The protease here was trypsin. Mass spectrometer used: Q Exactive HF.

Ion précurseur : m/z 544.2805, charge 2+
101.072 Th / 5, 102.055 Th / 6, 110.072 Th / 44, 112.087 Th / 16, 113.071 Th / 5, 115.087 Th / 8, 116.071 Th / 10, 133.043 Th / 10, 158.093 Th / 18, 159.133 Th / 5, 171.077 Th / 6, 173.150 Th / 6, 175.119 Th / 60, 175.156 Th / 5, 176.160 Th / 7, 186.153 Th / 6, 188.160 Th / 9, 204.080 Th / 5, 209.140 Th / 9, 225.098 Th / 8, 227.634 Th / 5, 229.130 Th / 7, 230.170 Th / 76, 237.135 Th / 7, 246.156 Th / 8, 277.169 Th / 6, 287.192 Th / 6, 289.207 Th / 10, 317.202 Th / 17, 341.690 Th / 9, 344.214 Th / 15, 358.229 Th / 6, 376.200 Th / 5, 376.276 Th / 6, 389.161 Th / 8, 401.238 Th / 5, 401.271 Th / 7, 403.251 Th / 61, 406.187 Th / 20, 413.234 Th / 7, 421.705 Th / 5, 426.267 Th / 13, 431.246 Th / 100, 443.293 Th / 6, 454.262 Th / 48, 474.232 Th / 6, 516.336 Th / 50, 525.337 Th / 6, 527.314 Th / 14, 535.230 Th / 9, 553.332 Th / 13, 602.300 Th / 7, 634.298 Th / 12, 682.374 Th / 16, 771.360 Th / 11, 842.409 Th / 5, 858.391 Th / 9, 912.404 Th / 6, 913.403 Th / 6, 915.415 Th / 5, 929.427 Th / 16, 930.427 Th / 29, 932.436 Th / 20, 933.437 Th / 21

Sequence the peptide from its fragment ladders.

The precursor is at m/z 544.2805, its charge is 2+, and its neutral mass is 1086.546 Da.

y ladder (C-terminus first), start = water + proton (19.018):
y1 175.119: +156.101 = R
y2 246.156: +71.037 = A
y3 406.187: +160.031 = C(+57.02)
y4 535.230: +129.043 = E
y5 634.298: +99.068 = V
y6 771.360: +137.062 = H
What remains between the final y ion and the whole peptide (MH+)? 316.19 = S with the terminal +229.16

b series from the N-terminal end, starting value H+ (1.007):
b1 317.202: +316.195 = S with the terminal +229.16
b2 454.262: +137.060 = H
b3 553.332: +99.070 = V
b4 682.374: +129.042 = E
b5 842.409: +160.035 = C(+57.02)
From the last b ion to the whole peptide (MH+ - H2O): 227.13 = a gap (could be A + R, or L/I + N, or Q + V, in either order)

The peptide [TMT6plex]-SHVEC[Carbamidomethyl]AR is the match, with a theoretical mass of 1086.544 Da.

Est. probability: 0.99
Fragment assignments:
* 102.06 = imm. E
* 110.07 = imm. H
* 112.09 = imm. R-NH3
* 133.04 = imm. C(cam)
* 158.09 = y1-NH3
* 175.12 = y1
* 229.13 = y2-NH3
* 230.17 = whole tag
* 246.16 = y2
* 289.21 = a1
* 317.20 = b1
* 341.69 = b4^2
* 389.16 = y3-NH3
* 406.19 = y3
* 421.71 = b5^2
* 426.27 = a2
* 454.26 = b2
* 525.34 = a3
* 535.23 = y4
* 553.33 = b3
* 634.30 = y5
* 682.37 = b4
* 771.36 = y6
* 842.41 = b5